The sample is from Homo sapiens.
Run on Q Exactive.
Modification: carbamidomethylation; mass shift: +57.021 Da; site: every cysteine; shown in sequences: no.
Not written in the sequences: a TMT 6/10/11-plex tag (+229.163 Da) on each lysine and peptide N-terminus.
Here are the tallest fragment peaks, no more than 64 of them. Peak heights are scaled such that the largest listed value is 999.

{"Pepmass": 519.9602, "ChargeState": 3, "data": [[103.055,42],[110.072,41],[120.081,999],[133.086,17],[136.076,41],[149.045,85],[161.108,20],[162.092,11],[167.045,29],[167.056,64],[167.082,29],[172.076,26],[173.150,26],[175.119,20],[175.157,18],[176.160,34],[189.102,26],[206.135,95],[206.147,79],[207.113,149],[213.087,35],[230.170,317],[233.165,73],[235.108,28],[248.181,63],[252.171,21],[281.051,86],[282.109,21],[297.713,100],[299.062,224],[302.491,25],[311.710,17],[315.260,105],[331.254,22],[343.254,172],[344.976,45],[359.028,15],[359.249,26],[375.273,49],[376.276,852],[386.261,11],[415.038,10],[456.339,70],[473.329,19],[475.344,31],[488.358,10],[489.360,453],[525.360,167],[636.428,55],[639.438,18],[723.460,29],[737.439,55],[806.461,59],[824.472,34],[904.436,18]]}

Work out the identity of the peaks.
y1 (376.276), y2 (489.360), y3 (636.428), y4 (723.460), b1 (343.254), b2 (456.339), y1-NH3 (359.249), b3-H3PO4 (525.360), b5-H3PO4 (737.439), b6-H3PO4 (824.472), b6-H2O (904.436), a1 (315.260), int. SF-CO (207.113), int. PD (213.087), int. SF (235.108), imm(F) (120.081), tag ion (230.170)

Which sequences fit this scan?
ILS[Phospho]PDSFIK
Est. probability: 99%